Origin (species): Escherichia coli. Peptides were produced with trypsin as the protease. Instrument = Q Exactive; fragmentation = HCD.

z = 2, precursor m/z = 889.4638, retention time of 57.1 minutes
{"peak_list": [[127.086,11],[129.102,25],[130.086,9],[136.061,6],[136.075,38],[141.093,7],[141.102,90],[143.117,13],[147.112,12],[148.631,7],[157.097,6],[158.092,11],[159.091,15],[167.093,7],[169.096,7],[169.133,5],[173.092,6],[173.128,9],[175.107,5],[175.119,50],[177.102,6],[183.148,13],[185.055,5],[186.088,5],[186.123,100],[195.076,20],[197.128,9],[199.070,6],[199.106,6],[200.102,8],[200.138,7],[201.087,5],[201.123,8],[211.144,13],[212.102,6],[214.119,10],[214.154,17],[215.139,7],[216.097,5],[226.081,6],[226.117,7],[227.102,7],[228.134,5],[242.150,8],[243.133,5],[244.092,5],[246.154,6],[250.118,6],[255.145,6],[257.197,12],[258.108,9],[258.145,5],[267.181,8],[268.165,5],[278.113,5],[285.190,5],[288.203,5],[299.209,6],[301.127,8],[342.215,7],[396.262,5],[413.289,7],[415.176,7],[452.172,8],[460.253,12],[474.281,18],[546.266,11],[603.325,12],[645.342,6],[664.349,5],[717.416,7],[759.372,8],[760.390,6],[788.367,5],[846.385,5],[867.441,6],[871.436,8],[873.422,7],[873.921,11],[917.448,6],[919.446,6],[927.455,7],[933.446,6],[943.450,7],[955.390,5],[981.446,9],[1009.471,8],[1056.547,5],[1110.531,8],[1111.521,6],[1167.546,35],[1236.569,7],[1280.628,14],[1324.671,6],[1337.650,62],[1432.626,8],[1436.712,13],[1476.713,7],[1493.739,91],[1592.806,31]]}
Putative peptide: (+57.02)-KVGVGLGTNYEEWLR
How sure: favoured
Not ruled out: K(+57.02)VGVGLGTNYEEWLR - outside chance
These differ only in where the modification sits.
Source protein: L-cystine-binding protein TcyJ (tcyJ, P0AEM9) | Organism: Escherichia coli | Observed mass: 1776.913 Da
Fragment matches for the first candidate: y1 (175.119), y2 (288.203), y3 (474.281), y4 (603.325), y7 (1009.471), y8 (1110.531), y9 (1167.546), y10 (1280.628), y11 (1337.650), y12 (1436.712), y13 (1493.739), y14 (1592.806), b1 (186.123), b2 (285.190), b3 (342.215), y1-NH3 (158.092), y13-NH3 (1476.713), b2-H2O (267.181), b2-NH3 (268.165), a2 (257.197), int(VG-CO) (129.102), int(VG) (157.097), int(GVG) (214.119), int(TN) (216.097), int(GLG) (228.134), int(NY-CO) (250.118), int(NY) (278.113), immonium Y (136.075), immonium W (159.091)